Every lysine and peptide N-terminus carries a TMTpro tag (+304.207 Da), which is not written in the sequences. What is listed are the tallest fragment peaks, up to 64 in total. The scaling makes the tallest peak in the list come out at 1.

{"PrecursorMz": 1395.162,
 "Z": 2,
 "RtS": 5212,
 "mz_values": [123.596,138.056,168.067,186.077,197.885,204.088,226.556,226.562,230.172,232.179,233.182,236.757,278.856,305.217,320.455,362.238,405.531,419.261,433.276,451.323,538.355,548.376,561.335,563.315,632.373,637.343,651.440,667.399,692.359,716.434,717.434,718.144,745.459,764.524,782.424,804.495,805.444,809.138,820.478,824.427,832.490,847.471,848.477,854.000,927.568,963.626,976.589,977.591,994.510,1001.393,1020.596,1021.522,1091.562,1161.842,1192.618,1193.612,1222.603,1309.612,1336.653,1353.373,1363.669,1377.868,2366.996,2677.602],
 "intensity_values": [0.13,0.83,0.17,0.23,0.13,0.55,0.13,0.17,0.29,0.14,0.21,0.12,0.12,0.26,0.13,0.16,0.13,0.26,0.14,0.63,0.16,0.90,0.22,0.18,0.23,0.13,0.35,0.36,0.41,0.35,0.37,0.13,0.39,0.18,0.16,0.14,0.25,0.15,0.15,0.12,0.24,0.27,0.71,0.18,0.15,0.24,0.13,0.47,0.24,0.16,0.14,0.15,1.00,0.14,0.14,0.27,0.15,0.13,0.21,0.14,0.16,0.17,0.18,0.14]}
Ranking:
1. GNSELSEAENM[Oxidation]DTPPDDESK, probability 0.99
Modifications: oxidation on M11 | Elemental formula: C101[13C]14H183N25[15N]4O48S | Calculated monoisotopic mass: 2788.2842 Da | Matched intensity: 25% | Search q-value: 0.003 | Protein's organism: Mus musculus | Observed mass: 2788.309 Da | Order not fixed by the main ion series: N2-S3, S6-E7, A8-D12, P15-D16
Peaks accounted for:
mz,ion
451.323,y1 +K
538.355,y2 +S
667.399,y3 +E
782.424,y4 +D
994.510,y6 +PD
1091.562,y7 +P
1192.618,y8 +T
362.238,b1 +G
563.315,b3 +NS
692.359,b4 +E
805.444,b5 +L
1021.522,b7 +SE
305.217,whole tag

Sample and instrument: This one is from Mus musculus. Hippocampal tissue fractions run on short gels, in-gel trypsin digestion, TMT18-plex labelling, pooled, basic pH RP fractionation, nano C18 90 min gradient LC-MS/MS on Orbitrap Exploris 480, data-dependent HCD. The proteins had been digested by trypsin. MS instrument: Orbitrap Exploris 480 | fragmentation: HCD.